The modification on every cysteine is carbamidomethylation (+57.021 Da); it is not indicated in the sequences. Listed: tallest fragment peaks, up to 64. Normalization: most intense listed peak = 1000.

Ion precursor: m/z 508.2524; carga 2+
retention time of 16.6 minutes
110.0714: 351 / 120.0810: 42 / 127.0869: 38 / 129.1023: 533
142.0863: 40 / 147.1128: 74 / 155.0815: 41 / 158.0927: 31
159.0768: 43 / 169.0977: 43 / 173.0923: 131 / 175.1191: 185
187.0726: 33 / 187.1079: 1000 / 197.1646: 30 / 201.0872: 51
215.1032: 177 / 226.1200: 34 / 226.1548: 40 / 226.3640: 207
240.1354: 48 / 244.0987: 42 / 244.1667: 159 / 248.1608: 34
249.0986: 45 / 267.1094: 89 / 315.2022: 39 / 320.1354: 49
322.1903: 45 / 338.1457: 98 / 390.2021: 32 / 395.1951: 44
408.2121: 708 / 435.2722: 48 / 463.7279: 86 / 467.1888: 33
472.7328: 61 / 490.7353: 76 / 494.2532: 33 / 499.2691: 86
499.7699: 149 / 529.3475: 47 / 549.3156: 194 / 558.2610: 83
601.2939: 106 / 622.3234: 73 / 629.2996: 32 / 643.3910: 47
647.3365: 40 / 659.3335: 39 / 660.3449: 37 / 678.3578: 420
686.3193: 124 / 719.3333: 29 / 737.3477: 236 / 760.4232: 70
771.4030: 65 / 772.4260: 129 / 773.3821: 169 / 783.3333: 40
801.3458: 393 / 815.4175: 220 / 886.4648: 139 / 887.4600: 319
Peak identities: 175.1191 = y1, 322.1903 = y2, 435.2722 = y3, 549.3156 = y4, 678.3578 = y5, 815.4175 = y6, 408.2121 = y6++, 472.7328 = y7++, 201.0872 = b2, 338.1457 = b3, 467.1888 = b4, 158.0927 = y1-NH3, 660.3449 = y5-H2O, 463.7279 = y7-H2O++, 320.1354 = b3-H2O, 173.0923 = a2, 110.0714 = imm H, 120.0810 = imm F
Plausible peptides: {"AEHENLFR": 0.99}
PTMs: none; Theoretical neutral mass: 1014.4883 Da; Explained intensity: 34%; Backbone bonds with an ion: 7 of 7; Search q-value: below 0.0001; Taxon: Homo sapiens; Measured neutral mass: 1014.490 Da; Residues the ladder does not order: none
Further peaks fit a co-eluting peptide: DVDGAYM(ox)TK (2+, m/z 508.22): 147.1128 = y1, 215.1032 = b2, 248.1608 = y2, 395.1951 = y3, 558.2610 = y4, 629.2996 = y5, 686.3193 = y6, 801.3458 = y7

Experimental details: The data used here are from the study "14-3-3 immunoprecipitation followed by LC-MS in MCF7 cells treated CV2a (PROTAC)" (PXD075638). The origin of the sample is Homo sapiens. The sample: strain: MCF7; material: cells; extract: pan-14-3-3 immunoprecipitation. Peptides were generated by digestion with trypsin. These are HCD spectra acquired on Orbitrap Exploris 480.